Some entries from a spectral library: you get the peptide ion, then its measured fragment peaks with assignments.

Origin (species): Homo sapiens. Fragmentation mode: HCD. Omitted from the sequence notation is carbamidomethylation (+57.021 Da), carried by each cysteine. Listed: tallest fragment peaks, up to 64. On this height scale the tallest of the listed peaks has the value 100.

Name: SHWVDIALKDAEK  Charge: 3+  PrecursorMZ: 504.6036
225.099 <100.0> b2; 129.103 <56.1> y1-H2O; 391.235 <48.0>; 300.063 <45.2>; 299.063 <45.0>
120.081 <44.0>; 147.113 <41.4> y1; 625.272 <37.7> b5; 703.403 <29.9> y6; 590.317 <29.4> y5
233.165 <29.4>; 130.087 <29.2> y1-NH3; 462.221 <28.7> y4; 244.167 <26.2>; 301.061 <25.2>
1002.550 <24.9> y9; 774.439 <24.1> y7; 411.179 <23.6> b3; 294.182 <22.7>; 208.072 <22.5>
110.072 <21.9> immonium H; 211.145 <21.6>; 486.310 <21.0>; 626.285 <20.8>; 644.354 <20.0> y11++
444.266 <19.6> y8++; 809.395 <19.5> b7; 738.361 <19.5> b6; 136.076 <17.7>; 261.161 <16.9>
625.800 <16.7>; 167.056 <16.4>; 347.193 <15.5> y3; 258.162 <15.2> int. WV-CO; 358.215 <14.9>
159.093 <14.5> immonium W; 183.150 <14.0>; 416.039 <13.0>; 197.104 <12.7> a2; 175.120 <12.5>
475.925 <11.6> y12+++ M+1; 276.154 <11.4> y2; 417.036 <11.3>; 195.088 <10.8>; 199.182 <9.8>
475.593 <9.6> y12+++; 229.156 <9.6>; 241.136 <9.2>; 401.183 <9.1> int. WVD; 219.150 <9.0>
551.316 <8.9> y10++; 635.843 <8.9> y11-NH3++; 699.339 <8.7>; 227.176 <8.6>; 245.130 <8.6>
167.093 <8.5>; 588.312 <8.3>; 149.046 <8.2>; 201.124 <8.1>; 286.156 <8.0> int. WV
157.134 <7.8>; 258.143 <7.7> y2-H2O; 166.062 <7.6>; 444.210 <7.5> y4-H2O
Confidence in the match: 0.99

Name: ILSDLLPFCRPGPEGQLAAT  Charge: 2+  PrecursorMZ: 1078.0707
1500.726 <100.0> y14; 429.234 <46.7> b4; 316.150 <27.1> int. LSD; 542.319 <22.3> b5; 514.323 <17.8> a5
227.175 <13.3> b2; 199.181 <12.2> a2; 1614.811 <11.5> y15 M+1; 1310.631 <10.3>; 1613.812 <10.2> y15
401.239 <9.1> a4; 1239.595 <7.6>; 1381.667 <7.5>; 411.224 <7.4> b4-H2O; 497.296 <7.4>
342.202 <7.0> int. DLL; 524.307 <6.2> b5-H2O; 1126.507 <6.0>; 1211.598 <4.9>; 1215.653 <4.8> b10
620.301 <4.8>; 1256.608 <4.7> y12; 295.238 <4.7>; 563.758 <4.7>; 1438.725 <4.6>
1403.670 <4.6> y13; 561.261 <4.5> int. PFCR; 1282.633 <4.5>; 940.471 <4.5> y10; 1353.677 <4.4>
229.118 <4.4> int. DL; 1483.703 <4.3> y14-NH3; 1035.546 <4.3>; 1928.963 <3.9> y18; 267.243 <3.8>
340.260 <3.4>; 298.140 <3.2> int. LSD-H2O; 655.402 <3.2> b6; 455.285 <3.2>; 1096.572 <3.1> y11
655.820 <3.1>; 496.312 <3.0>; 1061.528 <2.9>; 129.102 <2.8>; 941.417 <2.7>
1482.714 <2.7> y14-H2O; 1727.890 <2.6> y16 M+1; 383.229 <2.6>; 314.207 <2.6> b3; 610.380 <2.5>
627.408 <2.4> a6; 201.123 <2.3> int. LS; 1098.518 <2.2>; 384.213 <2.2>; 1726.883 <2.1> y16
191.103 <2.1> y2; 1423.708 <2.1>; 1045.518 <2.0>; 136.076 <1.9>; 1595.808 <1.9> b14
1780.907 <1.8> b16; 751.370 <1.8>; 691.338 <1.8>; 1187.657 <1.7> a10
Confidence in the match: 0.99

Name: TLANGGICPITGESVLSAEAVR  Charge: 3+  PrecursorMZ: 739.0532
745.422 <100.0> y7; 632.337 <94.4> y6; 136.076 <89.7>; 754.336 <62.8>; 187.144 <50.7> a2
183.149 <50.3>; 120.081 <49.5>; 1218.632 <44.5> y12; 175.119 <42.1> y1; 931.523 <38.4> y9
129.103 <38.3>; 215.139 <37.3> b2; 1026.528 <37.1>; 275.171 <36.3>; 104.053 <36.0>
545.307 <30.8> y5; 173.129 <29.8>; 1117.583 <29.7> y11; 911.501 <28.6>; 683.299 <27.1>
201.123 <26.4>; 102.055 <26.3> immonium E; 551.323 <25.8>; 954.399 <24.9>; 197.129 <24.7> b2-H2O
885.376 <24.4>; 204.135 <24.3>; 628.346 <23.4>; 147.113 <23.2>; 844.494 <21.8> y8
437.251 <19.4>; 787.378 <17.8> b8; 258.145 <17.4>; 388.256 <17.0>; 474.269 <17.0> y4
133.043 <16.3> immonium C(cam); 770.360 <16.0> b8-NH3; 235.120 <16.0>; 345.223 <15.9> y3; 110.071 <15.7>
159.076 <15.5>; 130.086 <15.1>; 288.118 <14.9> int. TGE; 211.144 <14.4>; 610.324 <14.3> b7-NH3
972.410 <13.8>; 497.234 <13.4> b6-NH3; 229.118 <13.0>; 187.071 <12.8>; 256.093 <12.6>
183.113 <12.3>; 744.368 <12.2>; 143.118 <12.2>; 650.393 <11.8>; 627.354 <11.4> b7
752.350 <11.3>; 101.071 <11.3>; 371.173 <10.9> int. ICP; 346.177 <10.3>; 294.182 <10.2> int. PIT-H2O
316.150 <10.1> int. ESV; 357.139 <9.9>; 312.190 <9.8> int. PIT; 477.701 <9.4>
Confidence in the match: 0.99